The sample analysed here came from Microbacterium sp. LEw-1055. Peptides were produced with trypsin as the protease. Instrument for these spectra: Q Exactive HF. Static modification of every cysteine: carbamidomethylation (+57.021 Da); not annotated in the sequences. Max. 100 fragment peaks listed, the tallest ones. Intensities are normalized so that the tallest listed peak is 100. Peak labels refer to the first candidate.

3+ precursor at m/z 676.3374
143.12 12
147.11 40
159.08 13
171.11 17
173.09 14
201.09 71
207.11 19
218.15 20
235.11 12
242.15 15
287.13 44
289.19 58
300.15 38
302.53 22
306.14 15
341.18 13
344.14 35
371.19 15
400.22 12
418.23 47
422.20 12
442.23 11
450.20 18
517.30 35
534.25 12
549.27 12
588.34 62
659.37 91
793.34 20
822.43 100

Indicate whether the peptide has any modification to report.
No.

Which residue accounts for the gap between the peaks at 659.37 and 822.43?
The difference is 163.06, which corresponds to tyrosine (Y), residue mass 163.06.

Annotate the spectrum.
143.12: int(VA-CO)
147.11: y1
159.08: b2
171.11: int(VA)
173.09: int(AE-CO)
201.09: int(AE)
207.11: int(YA-CO)
218.15: y2
235.11: int(YA)
242.15: int(AAV)
287.13: b3
289.19: y3
300.15: int(VAE)
306.14: int(YAA)
344.14: int(VED)
371.19: int(AAVE)
400.22: y4-H2O
418.23: y4
422.20: a4
450.20: b4
517.30: y5
549.27: b5
588.34: y6
659.37: y7
793.34: b7
822.43: y8

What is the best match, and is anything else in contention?
1. TGQYVEDVAELYAAVEAAK (confidence 0.99)

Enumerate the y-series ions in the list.
y1, y2, y3, y4, y5, y6, y7 and y8.